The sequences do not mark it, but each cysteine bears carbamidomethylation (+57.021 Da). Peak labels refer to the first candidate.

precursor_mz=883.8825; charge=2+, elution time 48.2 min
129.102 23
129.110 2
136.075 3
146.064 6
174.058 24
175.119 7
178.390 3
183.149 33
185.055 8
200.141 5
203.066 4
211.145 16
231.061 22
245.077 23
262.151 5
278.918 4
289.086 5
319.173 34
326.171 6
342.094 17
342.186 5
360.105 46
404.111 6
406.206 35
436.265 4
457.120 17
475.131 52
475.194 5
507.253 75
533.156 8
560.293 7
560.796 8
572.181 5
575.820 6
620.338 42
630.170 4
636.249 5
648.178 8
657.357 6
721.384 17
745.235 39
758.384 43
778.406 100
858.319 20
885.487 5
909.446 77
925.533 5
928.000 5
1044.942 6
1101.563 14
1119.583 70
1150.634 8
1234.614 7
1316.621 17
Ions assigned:
175.119  y1 +R
262.151  y2 +S
319.173  y3 +G
406.206  y4 +S
507.253  y5 +T
620.338  y6 +I
721.384  y7 +T
778.406  y8 +G
909.446  y9 +M
1119.583  y11 +PI
560.293  y11^2
1234.614  y12 +D
174.058  b1 +[Acetyl]-M
289.086  b2 +D
404.111  b3 +D
533.156  b4 +E
648.178  b5 +D
745.235  b6 +P
858.319  b7 +I
1101.563  y11-H2O
630.170  b5-H2O
146.064  a1
183.149  internal PI-CO
203.066  internal DD-CO
211.145  internal PI
231.061  internal DD
245.077  internal DE
326.171  internal DPI
342.094  internal DDE-H2O
342.186  internal PIM
360.105  internal DDE
475.131  internal DDED
560.796  y11^2+i
Assignment: [Acetyl]-MDDEDPIMGTITSGSR [99%]
Chemical formula: C70H115N19O30S2
Theoretical neutral mass: 1765.7499 Da
Bond coverage: 15 of 15
Protein match: Sialic acid-binding Ig-like lectin 5 (SIGLEC5, O15389)
Organism: Homo sapiens
Measured neutral mass: 1765.750 Da

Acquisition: Organism of origin: Homo sapiens. The protease used was trypsin. Ion dissociation was performed by HCD.